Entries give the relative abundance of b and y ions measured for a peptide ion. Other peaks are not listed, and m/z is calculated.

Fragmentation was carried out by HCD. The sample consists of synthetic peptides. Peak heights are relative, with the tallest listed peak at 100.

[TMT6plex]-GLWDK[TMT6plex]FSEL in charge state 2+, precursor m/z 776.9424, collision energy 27
```
287.192: 10% <b1+>
400.276: 24% <b2+>
529.824: 23% <b5++>
586.355: 12% <b3+>
603.358: 42% <b6++>
646.874: 36% <b7++>
701.382: 87% <b4+>
711.395: 100% <b8++>
852.503: 72% <y5+>
967.530: 5% <y6+>
1153.609: 11% <y7+>
1266.693: 5% <y8+>
```

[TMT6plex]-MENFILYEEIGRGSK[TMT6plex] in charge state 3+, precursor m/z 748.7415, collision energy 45
```
361.211: 38% <b1+>
367.230: 3% <y5++>
376.276: 38% <y1+>
423.772: 8% <y6++>
463.308: 12% <y2+>
488.293: 9% <y7++>
490.253: 44% <b2+>
520.329: 37% <y3+>
604.296: 100% <b3+>
634.346: 2% <y9++>
676.430: 2% <y4+>
690.888: 2% <y10++>
733.452: 5% <y5+>
751.365: 93% <b4+>
846.536: 7% <y6+>
864.449: 49% <b5+>
975.578: 7% <y7+>
977.533: 22% <b6+>
1104.621: 6% <y8+>
1140.596: 3% <b7+>
1267.684: 8% <y9+>
1269.639: 3% <b8+>
1380.768: 9% <y10+>
1398.681: 3% <b9+>
1493.853: 3% <y11+>
```

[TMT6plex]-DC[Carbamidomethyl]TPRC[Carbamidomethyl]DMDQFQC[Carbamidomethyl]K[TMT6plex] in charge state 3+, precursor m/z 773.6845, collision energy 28
```
345.197: 14% <b1+>
376.276: 10% <y1+>
406.220: 2% <y4++>
430.218: 6% <b5++>
505.228: 2% <b2+>
536.306: 14% <y2+>
567.747: 44% <b7++>
606.275: 9% <b3+>
633.267: 4% <b8++>
664.365: 16% <y3+>
690.781: 100% <b9++>
754.810: 10% <b10++>
811.433: 8% <y4+>
828.344: 4% <b11++>
857.389: 5% <y11++>
892.374: 5% <b12++>
907.913: 2% <y12++>
939.492: 26% <y5+>
987.928: 8% <y13++>
1054.519: 3% <y6+>
1185.559: 7% <y7+>
```

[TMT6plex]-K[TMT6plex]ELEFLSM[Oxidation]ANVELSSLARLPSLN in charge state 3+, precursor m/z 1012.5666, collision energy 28
```
430.230: 57% <y4+>
479.802: 13% <b4++>
543.314: 19% <y5+>
553.337: 12% <b5++>
609.879: 39% <b6++>
653.395: 17% <b7++>
699.415: 9% <y6+>
726.912: 29% <b8++>
762.431: 47% <b9++>
770.452: 29% <y7+>
819.452: 53% <b10++>
868.987: 100% <b11++>
883.536: 18% <y8+>
933.508: 100% <b12++>
970.568: 53% <y9+>
990.050: 55% <b13++>
1033.566: 34% <b14++>
1057.600: 57% <y10+>
1133.624: 13% <b16++>
1169.142: 11% <b17++>
1170.684: 32% <y11+>
1218.750: 14% <b6+>
1247.193: 13% <b18++>
1299.727: 34% <y12+>
1303.735: 40% <b19++>
1398.795: 12% <y13+>
1452.817: 10% <b8+>
```

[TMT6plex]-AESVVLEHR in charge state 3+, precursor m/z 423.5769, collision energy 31
```
156.593: 3% <y2++>
175.119: 22% <y1+>
277.656: 11% <y4++>
301.207: 5% <b1+>
312.178: 53% <y2+>
327.190: 6% <y5++>
430.250: 23% <b2+>
441.220: 42% <y3+>
517.282: 100% <b3+>
554.305: 92% <y4+>
616.350: 92% <b4+>
653.373: 42% <y5+>
715.419: 26% <b5+>
752.441: 1% <y6+>
828.503: 1% <b6+>
957.545: 1% <b7+>
```

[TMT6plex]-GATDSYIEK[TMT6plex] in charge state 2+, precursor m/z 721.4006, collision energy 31
```
287.192: 10% <b1+>
358.229: 18% <b2+>
376.276: 52% <y1+>
459.276: 11% <b3+>
505.318: 29% <y2+>
574.303: 100% <b4+>
618.402: 19% <y3+>
661.335: 13% <b5+>
781.466: 13% <y4+>
824.399: 22% <b6+>
868.498: 82% <y5+>
937.483: 23% <b7+>
983.525: 15% <y6+>
1066.525: 38% <b8+>
1084.572: 29% <y7+>
1155.609: 6% <y8+>
```

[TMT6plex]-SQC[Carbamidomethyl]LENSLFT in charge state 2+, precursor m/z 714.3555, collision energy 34
```
267.134: 70% <y2+>
445.261: 15% <b2+>
605.291: 59% <b3+>
718.376: 90% <b4+>
847.418: 93% <b5+>
961.461: 34% <b6+>
1048.493: 100% <b7+>
1161.577: 60% <b8+>
```

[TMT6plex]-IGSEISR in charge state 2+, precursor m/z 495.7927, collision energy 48
```
175.119: 100% <y1+>
262.151: 16% <y2+>
343.254: 24% <b1+>
375.235: 31% <y3+>
400.276: 21% <b2+>
487.308: 49% <b3+>
504.278: 2% <y4+>
591.310: 4% <y5+>
616.350: 80% <b4+>
648.331: 20% <y6+>
729.434: 4% <b5+>
```